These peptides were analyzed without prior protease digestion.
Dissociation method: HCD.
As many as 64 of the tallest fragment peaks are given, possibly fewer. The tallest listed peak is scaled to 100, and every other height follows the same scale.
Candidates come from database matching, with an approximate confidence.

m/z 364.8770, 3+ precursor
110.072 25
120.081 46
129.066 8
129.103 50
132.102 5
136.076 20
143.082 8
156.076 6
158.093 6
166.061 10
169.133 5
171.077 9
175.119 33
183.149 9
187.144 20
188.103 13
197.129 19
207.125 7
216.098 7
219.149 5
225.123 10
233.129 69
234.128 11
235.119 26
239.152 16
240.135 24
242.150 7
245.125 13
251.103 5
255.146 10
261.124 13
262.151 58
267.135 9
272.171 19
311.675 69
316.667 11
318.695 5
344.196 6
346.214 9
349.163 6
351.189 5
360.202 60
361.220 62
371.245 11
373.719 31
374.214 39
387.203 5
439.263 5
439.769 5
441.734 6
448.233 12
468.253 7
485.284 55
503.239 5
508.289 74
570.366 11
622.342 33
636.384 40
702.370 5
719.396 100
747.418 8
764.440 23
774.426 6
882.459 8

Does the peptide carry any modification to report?
Nope.

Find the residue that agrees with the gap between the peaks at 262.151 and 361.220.
Gap of 99.069 observed, consistent with residue mass 99.068 for valine (V).

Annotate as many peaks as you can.
| m/z | ion |
|---|---|
| 175.119 | y1 |
| 262.151 | y2 |
| 361.220 | y3 |
| 508.289 | y4 |
| 636.384 | y5 |
| 318.695 | y5²⁺ |
| 764.440 | y6 |
| 439.263 | y7²⁺ |
| 216.098 | b2 |
| 158.093 | y1-NH3 |
| 245.125 | y2-NH3 |
| 344.196 | y3-NH3 |
| 747.418 | y6-NH3 |
| 373.719 | y6-H2O²⁺ |
| 374.214 | y6-NH3²⁺ |
| 188.103 | a2 |
| 120.081 | immonium F |
| 439.769 | y7²⁺ isotope |

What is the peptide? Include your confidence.
NTIQKFVSR
How sure: 0.99

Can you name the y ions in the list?
y1, y2, y3, y4, y5, y6 and y7.

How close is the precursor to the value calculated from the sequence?
The calculated m/z is 364.8769, so the error is +0.4 ppm.